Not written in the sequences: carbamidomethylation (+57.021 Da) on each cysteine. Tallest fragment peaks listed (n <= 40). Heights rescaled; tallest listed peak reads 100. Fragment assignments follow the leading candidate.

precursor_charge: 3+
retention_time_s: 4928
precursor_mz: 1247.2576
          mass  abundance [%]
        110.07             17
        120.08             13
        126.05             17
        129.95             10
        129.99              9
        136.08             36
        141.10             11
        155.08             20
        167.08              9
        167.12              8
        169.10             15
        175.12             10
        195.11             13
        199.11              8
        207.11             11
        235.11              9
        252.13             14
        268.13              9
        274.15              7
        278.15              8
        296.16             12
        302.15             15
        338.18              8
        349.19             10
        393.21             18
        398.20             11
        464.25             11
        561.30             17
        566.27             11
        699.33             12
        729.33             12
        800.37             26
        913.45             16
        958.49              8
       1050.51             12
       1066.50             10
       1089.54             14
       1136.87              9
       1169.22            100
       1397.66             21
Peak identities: y1+ (175.12) | y2+ (338.18) | y4+ (566.27) | y5+ (729.33) | y6+ (800.37) | y7+ (913.45) | y8+ (1050.51) | y11+ (1397.66) | y11++ (699.33) | y18++ (1066.50) | y31+++ (1136.87) | y32+++ (1169.22) | b2+ (235.11) | a2+ (207.11) | internal PPT-H2O (278.15) | internal PPT (296.16) | internal PGF (302.15) | internal PPPT (393.21) | internal PATQ (398.20) | internal PPTPA (464.25) | internal PPPTPA (561.30) | imm(H) (110.07) | imm(F) (120.08) | imm(Y) (136.08)
Call: YAPPPTPAPATQMPSTPGFVGYNPYSHLAYNNYR, 0.90
PTMs: none
Calculated monoisotopic mass: 3738.7566 Da
Intensity explained: 70%
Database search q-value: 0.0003
Species: Homo sapiens
Observed mass: 3738.751 Da
Peptide ends: one end was not made by the enzyme
Order taken from the database: Y1-A2, P4-T16, P17-N23, P24-S26

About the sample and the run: Source species: Homo sapiens. Experimental condition: strain: Expi293F; material: purified recombinant PBAF complex bound to acetylated nucleosome; treatment: DSS cross-linking with ADP-BeF3. Peptides were produced with trypsin as the protease. Instrument used: Q Exactive. Fragmentation used: HCD.